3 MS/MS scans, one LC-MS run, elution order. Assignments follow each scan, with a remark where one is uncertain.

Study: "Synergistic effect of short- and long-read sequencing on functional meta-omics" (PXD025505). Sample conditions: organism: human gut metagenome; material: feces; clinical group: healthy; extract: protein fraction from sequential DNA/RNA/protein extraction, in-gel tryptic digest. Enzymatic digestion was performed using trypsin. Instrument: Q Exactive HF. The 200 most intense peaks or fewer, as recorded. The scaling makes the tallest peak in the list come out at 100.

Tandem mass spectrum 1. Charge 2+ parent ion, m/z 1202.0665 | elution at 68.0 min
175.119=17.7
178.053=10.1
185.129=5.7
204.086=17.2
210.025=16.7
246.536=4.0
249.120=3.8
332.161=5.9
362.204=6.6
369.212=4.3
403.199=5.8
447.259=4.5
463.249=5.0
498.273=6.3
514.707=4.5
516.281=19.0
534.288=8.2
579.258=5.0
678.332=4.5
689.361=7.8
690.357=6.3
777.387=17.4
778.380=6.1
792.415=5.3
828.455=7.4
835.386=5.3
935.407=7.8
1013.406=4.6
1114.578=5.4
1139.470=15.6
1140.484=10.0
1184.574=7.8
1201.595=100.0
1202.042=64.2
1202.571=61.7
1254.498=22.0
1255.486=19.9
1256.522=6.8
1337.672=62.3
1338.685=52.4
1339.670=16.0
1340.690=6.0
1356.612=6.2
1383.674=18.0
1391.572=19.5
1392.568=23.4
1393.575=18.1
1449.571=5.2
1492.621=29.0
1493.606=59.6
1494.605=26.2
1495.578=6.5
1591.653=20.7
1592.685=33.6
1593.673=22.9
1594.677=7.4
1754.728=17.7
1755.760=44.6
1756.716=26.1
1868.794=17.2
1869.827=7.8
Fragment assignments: 175.12 [y1 +R], 579.26 [y5], 1139.47 [y10], 1254.50 [y11 +D], 1391.57 [y12 +H], 1492.62 [y13 +T], 1591.65 [y14 +V], 1754.73 [y15 +Y], 185.13 [b2 +LA], 534.29 [b5 +TTF], 369.21 [b4-H2O], 516.28 [b5-H2O], 792.42 [b7-H2O], 362.20 [internal TFI], 1392.57 [y12 13C], 1393.58 [y12 13C2]
Match: LATTFIYVTHDQTEAMTMGDR isolated at M+2
Confidence in the match: 99%
Other contenders: none
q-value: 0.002

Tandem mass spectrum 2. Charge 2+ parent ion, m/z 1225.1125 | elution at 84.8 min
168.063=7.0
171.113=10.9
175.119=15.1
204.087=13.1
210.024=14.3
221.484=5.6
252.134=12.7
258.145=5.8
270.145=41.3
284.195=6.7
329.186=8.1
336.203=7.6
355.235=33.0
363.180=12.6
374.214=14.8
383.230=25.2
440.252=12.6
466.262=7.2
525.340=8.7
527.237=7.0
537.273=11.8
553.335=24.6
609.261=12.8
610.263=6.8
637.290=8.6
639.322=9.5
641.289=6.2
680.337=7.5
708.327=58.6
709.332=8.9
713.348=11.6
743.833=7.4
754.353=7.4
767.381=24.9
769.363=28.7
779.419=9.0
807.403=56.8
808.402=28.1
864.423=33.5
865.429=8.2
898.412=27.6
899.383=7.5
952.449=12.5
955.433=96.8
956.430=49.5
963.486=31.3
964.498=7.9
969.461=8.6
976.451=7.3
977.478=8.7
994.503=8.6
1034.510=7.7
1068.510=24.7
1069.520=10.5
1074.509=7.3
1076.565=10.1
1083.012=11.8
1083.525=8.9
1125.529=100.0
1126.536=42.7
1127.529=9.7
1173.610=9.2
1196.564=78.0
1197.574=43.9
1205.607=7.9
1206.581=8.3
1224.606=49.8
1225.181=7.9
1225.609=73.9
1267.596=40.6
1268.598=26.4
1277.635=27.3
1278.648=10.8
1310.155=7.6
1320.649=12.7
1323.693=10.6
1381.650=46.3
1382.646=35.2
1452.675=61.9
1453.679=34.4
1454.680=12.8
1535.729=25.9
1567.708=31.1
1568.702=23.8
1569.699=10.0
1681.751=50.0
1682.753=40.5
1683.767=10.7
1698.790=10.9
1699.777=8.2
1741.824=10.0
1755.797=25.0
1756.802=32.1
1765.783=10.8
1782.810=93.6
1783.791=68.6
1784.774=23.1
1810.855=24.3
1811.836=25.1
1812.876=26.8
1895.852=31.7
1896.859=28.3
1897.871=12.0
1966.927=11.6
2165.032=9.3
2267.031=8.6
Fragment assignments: 175.12 [y1 +R], 374.21 [y4 +GAA], 537.27 [y5 +Y], 769.36 [y7 +MT], 898.41 [y8 +E], 955.43 [y9 +G], 1068.51 [y10 +I], 1125.53 [y11 +G], 1196.56 [y12 +A], 1267.60 [y13 +A], 1381.65 [y14 +N], 1452.68 [y15 +A], 1567.71 [y16 +D], 1681.75 [y17 +N], 1782.81 [y18 +T], 1895.85 [y19 +L], 1966.93 [y20 +A], 1034.51 [y21^2 +T], 2165.03 [y22 +P], 1083.01 [y22^2], 171.11 [b2 +LG], 284.20 [b3 +I], 553.34 [b6 +PTA], 1323.69 [b14], 1765.78 [y18-NH3], 1074.51 [y22-NH3^2], 525.34 [a6], 1224.61 [precursor^2], 252.13 [internal PTA-H2O], 270.15 [internal PTA], 383.23 [internal IPTA], 956.43 [y9 13C], 1069.52 [y10 13C], 1126.54 [y11 13C], 1127.53 [y11 13C2], 1197.57 [y12 13C], 1268.60 [y13 13C], 1382.65 [y14 13C], 1453.68 [y15 13C], 1454.68 [y15 13C2], 1568.70 [y16 13C], 1569.70 [y16 13C2], 1682.75 [y17 13C], 1683.77 [y17 13C2], 1896.86 [y19 13C], 1897.87 [y19 13C2]
Match: LGIPTALTNDANAAGIGEMTYGAAR isolated at M+1
Confidence in the match: 99%
Other contenders: none
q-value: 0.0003

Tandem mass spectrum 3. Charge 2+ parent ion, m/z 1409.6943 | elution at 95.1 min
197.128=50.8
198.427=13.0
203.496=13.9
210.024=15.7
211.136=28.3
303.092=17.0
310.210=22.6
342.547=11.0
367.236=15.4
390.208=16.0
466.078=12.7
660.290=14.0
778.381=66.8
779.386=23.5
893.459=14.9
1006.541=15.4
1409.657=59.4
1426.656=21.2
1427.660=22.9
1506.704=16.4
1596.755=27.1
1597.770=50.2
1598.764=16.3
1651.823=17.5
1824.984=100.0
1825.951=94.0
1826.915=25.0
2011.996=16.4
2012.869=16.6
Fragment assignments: 390.21 [y3 +TNR], 778.38 [y6 +PYQ], 1427.66 [y12], 1597.77 [y14 +GL], 367.24 [b4], 779.39 [y6 13C], 1598.76 [y14 13C]
Match: GIPVIYYGEEVGLSGLNN[Deamidated]YPYQTNR isolated at M+1
Confidence in the match: 30%
Other contenders: GIPVIYYGEEVGLSGLN[Deamidated]NYPYQTNR isolated at M+1 (prob. 25%); GIPVIYYGEEVGLSGLNNYPYQTNR isolated at M+2 (prob. 5%)